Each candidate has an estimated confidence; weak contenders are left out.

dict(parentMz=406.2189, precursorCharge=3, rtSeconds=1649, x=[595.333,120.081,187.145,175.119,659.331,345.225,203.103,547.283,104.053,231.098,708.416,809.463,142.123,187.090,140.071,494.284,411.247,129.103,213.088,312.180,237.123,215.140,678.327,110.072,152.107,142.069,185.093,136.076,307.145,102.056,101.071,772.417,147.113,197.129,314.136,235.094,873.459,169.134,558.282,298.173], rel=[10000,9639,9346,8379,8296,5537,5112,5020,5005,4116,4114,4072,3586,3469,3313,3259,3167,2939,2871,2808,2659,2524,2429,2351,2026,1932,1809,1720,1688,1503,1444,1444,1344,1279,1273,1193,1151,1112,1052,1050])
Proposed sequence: LTETITM[Oxidation]VHR
ID confidence: high, 99%
Could also be: nothing close
Calculated mass: 1215.6282 Da
Precursor mass error: +5.5 ppm
Explained intensity: 51%
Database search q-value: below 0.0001
Source protein: Thioredoxin reductase (trxB, A0A0B7GWQ5)
Position in protein: 166-175
Neutral mass: 1215.635 Da
Fragment ions: {"102.056": "immonium E", "104.053": "immonium M", "110.072": "immonium H", "175.119": "y1+", "187.145": "a2+", "197.129": "b2-H2O+", "215.140": "b2+", "312.180": "y2+", "411.247": "y3+", "494.284": "y4-CH4SO+", "558.282": "y4+", "595.333": "y5-CH4SO+", "659.331": "y5+", "708.416": "y6-CH4SO+", "772.417": "y6+", "809.463": "y7-CH4SO+", "873.459": "y7+"}

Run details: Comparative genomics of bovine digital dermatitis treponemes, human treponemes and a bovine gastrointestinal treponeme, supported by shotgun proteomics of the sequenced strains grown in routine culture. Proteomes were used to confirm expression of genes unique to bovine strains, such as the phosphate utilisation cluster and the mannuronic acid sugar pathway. Digested with trypsin. MS/MS acquired on Q Exactive.